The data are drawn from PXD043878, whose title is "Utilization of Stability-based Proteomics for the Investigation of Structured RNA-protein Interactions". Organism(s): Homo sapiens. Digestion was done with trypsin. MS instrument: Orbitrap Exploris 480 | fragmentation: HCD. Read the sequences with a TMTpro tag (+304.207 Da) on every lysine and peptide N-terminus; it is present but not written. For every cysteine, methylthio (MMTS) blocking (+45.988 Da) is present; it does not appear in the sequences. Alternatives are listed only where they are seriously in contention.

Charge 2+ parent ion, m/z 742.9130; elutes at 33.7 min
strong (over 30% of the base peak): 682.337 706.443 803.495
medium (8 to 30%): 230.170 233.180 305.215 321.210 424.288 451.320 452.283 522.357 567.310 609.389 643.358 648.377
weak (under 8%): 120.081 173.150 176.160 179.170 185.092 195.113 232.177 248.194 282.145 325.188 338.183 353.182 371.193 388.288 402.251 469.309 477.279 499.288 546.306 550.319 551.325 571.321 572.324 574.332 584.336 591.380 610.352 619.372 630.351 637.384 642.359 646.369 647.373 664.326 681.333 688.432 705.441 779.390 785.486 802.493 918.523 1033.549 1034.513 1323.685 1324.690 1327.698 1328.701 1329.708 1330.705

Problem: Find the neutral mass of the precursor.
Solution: The expression (m/z − 1.00728) × 2 evaluates to 1483.811 Da.

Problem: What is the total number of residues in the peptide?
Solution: A total of 8 residues.

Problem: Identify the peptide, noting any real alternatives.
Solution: FDDPPSAK
Estimated confidence: firm
Other contenders: none in contention

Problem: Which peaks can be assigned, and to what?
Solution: y5 = 803.495 | b3 = 682.337 | y4 = 706.443 | b2 = 567.310 | y1 = 451.320 | cleaved tag = 305.215 | y2 = 522.357 | y3 = 609.389 | b1 = 452.283 | a1 = 424.288 | int(PPSA) = 353.182 | b4 = 779.390 | y5-H2O = 785.486 | b3-H2O = 664.326 | imm. F = 120.081 | int(PPS) = 282.145 | y3-H2O = 591.380 | y6 = 918.523 | int(PP) = 195.113 | int(PS) = 185.092 | y4-H2O = 688.432 | y5++ = 402.251 | y7 = 1033.549 | b7 = 1034.513

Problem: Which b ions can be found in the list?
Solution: b1, b2, b3, b4 and b7.